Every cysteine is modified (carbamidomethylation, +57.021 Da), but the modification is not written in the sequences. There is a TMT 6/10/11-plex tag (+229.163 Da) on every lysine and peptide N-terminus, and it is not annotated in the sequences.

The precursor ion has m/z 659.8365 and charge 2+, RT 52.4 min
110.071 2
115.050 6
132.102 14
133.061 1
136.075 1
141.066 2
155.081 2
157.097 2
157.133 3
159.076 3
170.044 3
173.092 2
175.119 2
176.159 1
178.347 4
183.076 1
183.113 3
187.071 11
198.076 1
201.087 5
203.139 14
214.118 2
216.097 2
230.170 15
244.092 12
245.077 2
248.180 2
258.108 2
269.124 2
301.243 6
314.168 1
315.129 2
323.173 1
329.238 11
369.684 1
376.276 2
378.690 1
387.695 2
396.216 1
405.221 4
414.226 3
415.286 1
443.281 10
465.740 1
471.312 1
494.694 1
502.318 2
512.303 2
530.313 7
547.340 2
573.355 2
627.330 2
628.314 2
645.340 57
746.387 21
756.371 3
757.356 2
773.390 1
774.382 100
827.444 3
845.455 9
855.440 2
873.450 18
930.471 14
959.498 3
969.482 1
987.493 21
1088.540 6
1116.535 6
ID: VNSDEVGGEAL
Reliability: firm
Elemental formula: C52[13C]4H92N13[15N]O22; Explained intensity: 87%; Backbone bonds with an ion: 10 of 10; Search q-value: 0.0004; Neutral mass: 1317.658 Da; Cleavage: one end was not made by the enzyme
Identified fragments: y1+ (132.102), y2+ (203.139), b1+ (329.238), b2+ (443.281), b3+ (530.313), b4+ (645.340), b5+ (774.382), b6+ (873.450), b7+ (930.471), b8+ (987.493), b9+ (1116.535), y3-H2O+ (314.168), b3-H2O+ (512.303), b4-H2O+ (627.330), b4-NH3+ (628.314), b5-H2O+ (756.371), b5-NH3+ (757.356), b6-H2O+ (855.440), b8-H2O+ (969.482), a1+ (301.243), a2+ (415.286), a3+ (502.318), a5+ (746.387), a6+ (845.455), a8+ (959.498), a9+ (1088.540), internal GG (115.050), internal VG (157.097), internal GE-CO (159.076), internal EA-CO (173.092), internal EA-H2O (183.076), internal GE (187.071), internal EA (201.087), internal VGG (214.118), internal GGE (244.092), internal DE (245.077), internal GEA (258.108), internal GGEA (315.129), cleaved tag (230.170)

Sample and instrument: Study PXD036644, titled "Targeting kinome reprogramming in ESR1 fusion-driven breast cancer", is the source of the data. Species listed for the study: Homo sapiens and Mus musculus. The sample: material: patient-derived xenograft tumor; clinical group: ER-positive breast cancer; fraction: 04. Peptides were produced with trypsin as the protease. Instrument: LTQ Orbitrap; fragmentation: HCD.